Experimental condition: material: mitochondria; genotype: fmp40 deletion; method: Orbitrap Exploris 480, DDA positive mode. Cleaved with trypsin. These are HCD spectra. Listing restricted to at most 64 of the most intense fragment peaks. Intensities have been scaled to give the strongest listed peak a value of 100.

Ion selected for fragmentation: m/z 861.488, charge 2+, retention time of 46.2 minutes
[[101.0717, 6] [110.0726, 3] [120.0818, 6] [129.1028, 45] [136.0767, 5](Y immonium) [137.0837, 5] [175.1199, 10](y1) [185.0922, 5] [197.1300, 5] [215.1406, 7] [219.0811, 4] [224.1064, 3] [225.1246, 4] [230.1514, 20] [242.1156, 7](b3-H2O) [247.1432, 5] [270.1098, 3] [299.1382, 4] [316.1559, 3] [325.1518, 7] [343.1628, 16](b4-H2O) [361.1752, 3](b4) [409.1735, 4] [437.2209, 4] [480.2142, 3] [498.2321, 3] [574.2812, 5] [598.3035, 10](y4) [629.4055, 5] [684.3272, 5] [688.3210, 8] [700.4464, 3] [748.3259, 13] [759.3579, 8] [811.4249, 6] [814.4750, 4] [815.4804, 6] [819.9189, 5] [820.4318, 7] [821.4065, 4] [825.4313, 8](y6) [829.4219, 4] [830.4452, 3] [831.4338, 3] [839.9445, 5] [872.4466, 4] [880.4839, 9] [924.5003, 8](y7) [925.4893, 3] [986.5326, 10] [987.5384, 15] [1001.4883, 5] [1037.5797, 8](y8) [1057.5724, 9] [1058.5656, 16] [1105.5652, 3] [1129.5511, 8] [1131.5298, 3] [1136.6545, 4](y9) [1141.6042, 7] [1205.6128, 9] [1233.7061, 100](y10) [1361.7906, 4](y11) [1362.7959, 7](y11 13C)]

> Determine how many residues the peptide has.
15 residues in total.

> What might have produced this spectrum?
{"GTTTKPVLVNIPYYR": "confident, 99%"}
Probably co-isolated: KEM[+15.9949]EVDPSNM[+15.9949]NFQELANHFDR, charge 3, m/z 861.72; its peaks: y3 at 437.2209 | y4 at 574.2812 | y5 at 688.3210 | b6 at 748.3259 | y6 at 759.3579 | y7 at 872.4466 | y8 at 1001.4883 | y9 at 1129.5511